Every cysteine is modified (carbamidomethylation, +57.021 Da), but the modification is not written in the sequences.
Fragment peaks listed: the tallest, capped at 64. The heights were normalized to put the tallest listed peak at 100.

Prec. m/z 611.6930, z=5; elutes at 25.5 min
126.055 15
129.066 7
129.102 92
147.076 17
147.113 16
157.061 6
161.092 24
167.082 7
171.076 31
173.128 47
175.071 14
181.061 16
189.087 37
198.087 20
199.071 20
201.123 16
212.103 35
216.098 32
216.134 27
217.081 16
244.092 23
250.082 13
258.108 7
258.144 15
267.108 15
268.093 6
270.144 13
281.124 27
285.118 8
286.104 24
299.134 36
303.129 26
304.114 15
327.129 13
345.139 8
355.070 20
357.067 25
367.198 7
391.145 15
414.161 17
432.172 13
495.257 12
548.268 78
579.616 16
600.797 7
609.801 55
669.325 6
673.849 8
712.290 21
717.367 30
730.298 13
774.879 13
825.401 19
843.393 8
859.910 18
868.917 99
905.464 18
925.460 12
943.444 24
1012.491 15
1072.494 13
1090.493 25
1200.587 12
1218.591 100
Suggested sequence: ESSQPNSLTSSSISTDSKPSESREEKEK
Confidence in the match: 0.99
Other possibilities: none in contention
Mass error: +0.4 ppm
Explained intensity: 72%
Bond coverage: 14 of 27
Observed mass: 3053.429 Da
Peak labels: 129.102 -> y1-H2O; 147.076 -> int. SS-CO; 147.113 -> y1; 157.061 -> int. SS-H2O; 173.128 -> int. SL-CO; 175.071 -> int. SS; 189.087 -> a2; 198.087 -> int. SQ-H2O; 199.071 -> b2-H2O; 201.123 -> int. SL; 212.103 -> int. PN; 216.098 -> int. SQ; 216.134 -> int. SK; 217.081 -> b2; 258.144 -> y2-H2O; 281.124 -> int. PNS-H2O; 285.118 -> int. SSQ-H2O; 286.104 -> b3-H2O; 299.134 -> int. PNS; 303.129 -> int. SSQ; 304.114 -> b3; 391.145 -> int. STDS; 414.161 -> b4-H2O; 432.172 -> b4; 579.616 -> y15(3+); 600.797 -> y10-H2O(2+); 609.801 -> y10(2+); 673.849 -> y11(2+); 712.290 -> b7-H2O; 717.367 -> y12(2+); 730.298 -> b7; 774.879 -> y13(2+); 825.401 -> y14(2+); 859.910 -> y15-H2O(2+); 868.917 -> y15(2+); 905.464 -> y7; 925.460 -> y16(2+); 1012.491 -> y18(2+); 1200.587 -> y10-H2O; 1218.591 -> y10

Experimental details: The sample was digested using trypsin. Instrument = Orbitrap Fusion.